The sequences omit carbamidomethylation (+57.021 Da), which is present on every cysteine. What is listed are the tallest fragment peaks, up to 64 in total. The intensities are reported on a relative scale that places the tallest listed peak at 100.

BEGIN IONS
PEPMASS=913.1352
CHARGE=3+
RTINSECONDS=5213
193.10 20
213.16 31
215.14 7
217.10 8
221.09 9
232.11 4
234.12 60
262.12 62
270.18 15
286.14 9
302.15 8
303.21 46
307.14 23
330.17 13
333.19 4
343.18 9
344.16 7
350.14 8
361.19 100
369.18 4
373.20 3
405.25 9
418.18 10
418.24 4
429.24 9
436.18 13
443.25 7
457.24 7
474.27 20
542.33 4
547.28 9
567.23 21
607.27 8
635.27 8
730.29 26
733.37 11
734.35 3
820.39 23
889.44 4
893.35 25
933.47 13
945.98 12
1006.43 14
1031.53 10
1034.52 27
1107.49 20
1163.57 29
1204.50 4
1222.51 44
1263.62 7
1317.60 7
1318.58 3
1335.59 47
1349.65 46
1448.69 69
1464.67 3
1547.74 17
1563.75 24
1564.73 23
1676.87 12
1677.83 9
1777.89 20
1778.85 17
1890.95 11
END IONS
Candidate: LVGYEDGILTLDVWETLSWEDKR (prob. 90%)
Modified residues: none; Chemical formula: C125H189N29O40; Calculated mass: 2736.3647 Da; Explained intensity: 37%; Bonds covered: 16 of 22; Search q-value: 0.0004; Neutral mass: 2736.384 Da; Order not fixed by the main ion series: L1-V2, Y4-G7, T10-L11, K22-R23
Explained peaks: 303.21 -> y2, 418.24 -> y3, 547.28 -> y4, 733.37 -> y5, 820.39 -> y6, 933.47 -> y7, 1034.52 -> y8, 1163.57 -> y9, 1349.65 -> y10, 1448.69 -> y11, 1563.75 -> y12, 1777.89 -> y14, 889.44 -> y14²⁺, 1890.95 -> y15, 945.98 -> y15²⁺, 213.16 -> b2, 270.18 -> b3, 734.35 -> b7, 286.14 -> int DGI, 330.17 -> int TLD, 350.14 -> int GYE, 443.25 -> int LTLD

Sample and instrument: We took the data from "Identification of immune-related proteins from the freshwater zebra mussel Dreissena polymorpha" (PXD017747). Derived from Dreissena polymorpha. Digestion protease: trypsin. Data acquired on Q Exactive HF.